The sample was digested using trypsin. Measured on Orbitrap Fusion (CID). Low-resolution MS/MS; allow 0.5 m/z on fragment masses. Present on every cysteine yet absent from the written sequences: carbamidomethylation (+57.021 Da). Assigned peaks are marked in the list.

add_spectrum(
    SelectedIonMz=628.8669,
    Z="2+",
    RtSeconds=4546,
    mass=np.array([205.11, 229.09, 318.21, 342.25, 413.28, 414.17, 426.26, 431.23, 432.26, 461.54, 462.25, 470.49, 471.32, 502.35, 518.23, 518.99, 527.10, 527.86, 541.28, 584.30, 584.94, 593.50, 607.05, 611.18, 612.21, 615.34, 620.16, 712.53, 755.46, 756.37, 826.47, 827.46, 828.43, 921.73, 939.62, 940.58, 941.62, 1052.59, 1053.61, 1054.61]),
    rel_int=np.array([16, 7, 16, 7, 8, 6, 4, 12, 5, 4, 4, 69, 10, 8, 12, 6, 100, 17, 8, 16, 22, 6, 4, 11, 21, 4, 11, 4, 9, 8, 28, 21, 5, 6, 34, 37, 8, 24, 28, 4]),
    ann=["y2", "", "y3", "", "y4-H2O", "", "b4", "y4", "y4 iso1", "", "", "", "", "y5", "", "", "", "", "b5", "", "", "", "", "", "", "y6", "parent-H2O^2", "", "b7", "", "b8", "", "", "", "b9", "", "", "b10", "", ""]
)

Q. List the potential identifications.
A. QIALDTLALLDA
Estimated confidence: secure, 99%
Other contenders: -

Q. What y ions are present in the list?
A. y2, y3, y4, y5 and y6.

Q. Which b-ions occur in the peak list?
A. b4, b5, b7, b8, b9 and b10.

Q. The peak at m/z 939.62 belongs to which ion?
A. m/z 939.62: b9, the first 9 residues (QIALDTLAL), charge 1+.